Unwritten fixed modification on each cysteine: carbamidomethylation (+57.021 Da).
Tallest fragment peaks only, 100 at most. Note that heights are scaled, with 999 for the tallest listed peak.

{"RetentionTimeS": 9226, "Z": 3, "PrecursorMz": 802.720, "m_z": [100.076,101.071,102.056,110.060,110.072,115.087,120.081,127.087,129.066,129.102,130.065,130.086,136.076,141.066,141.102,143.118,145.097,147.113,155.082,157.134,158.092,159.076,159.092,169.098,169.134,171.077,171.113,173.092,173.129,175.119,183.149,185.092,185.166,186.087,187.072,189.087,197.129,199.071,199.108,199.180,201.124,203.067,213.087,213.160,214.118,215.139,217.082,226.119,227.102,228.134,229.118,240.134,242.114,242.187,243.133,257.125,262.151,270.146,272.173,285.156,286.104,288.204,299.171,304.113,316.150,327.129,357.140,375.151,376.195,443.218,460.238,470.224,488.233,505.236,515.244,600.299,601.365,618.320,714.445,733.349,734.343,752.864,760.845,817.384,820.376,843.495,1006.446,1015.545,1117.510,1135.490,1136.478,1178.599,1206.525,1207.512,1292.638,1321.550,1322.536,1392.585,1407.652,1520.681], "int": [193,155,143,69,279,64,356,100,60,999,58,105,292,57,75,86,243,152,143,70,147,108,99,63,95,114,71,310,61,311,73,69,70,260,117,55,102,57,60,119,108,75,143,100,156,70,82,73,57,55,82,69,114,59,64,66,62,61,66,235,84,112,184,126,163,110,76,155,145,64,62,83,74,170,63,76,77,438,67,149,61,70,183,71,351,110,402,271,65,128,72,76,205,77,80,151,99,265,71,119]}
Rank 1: ATSDLVNAIKADAEGESDLENSR as its M+1 isotope (highly likely)
Mods: none
Share of listed intensity explained: 41%
Cleavages seen: 17 of 22
Protein: Talin-1 (TLN1, Q9Y490)
Residues: 832-854
Order not fixed by the main ion series: A1-T2, S3-D4, V6-A8, G15-E16
Peak annotations:
E immonium	102.056
a2	145.097
b2-H2O	155.082
y1-NH3	158.092
b2	173.092
y1	175.119
b3-H2O	242.114
y2	262.151
internal VNA	285.156
internal TSD-H2O	286.104
internal NAI	299.171
internal TSD	304.113
internal SDL	316.150
b4-H2O	357.140
b4	375.151
y3	376.195
a5	460.238
b5-H2O	470.224
b5	488.233
y4	505.236
y5	618.320
y6	733.349
y14 2+	760.845
y15 2+	817.384
y7	820.376
y9	1006.446
y10	1135.490
y11	1206.525
y12	1321.550
y13	1392.585
y14	1520.681

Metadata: This one is from Homo sapiens. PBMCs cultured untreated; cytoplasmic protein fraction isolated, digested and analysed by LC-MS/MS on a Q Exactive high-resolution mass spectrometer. How were the ions fragmented? By HCD.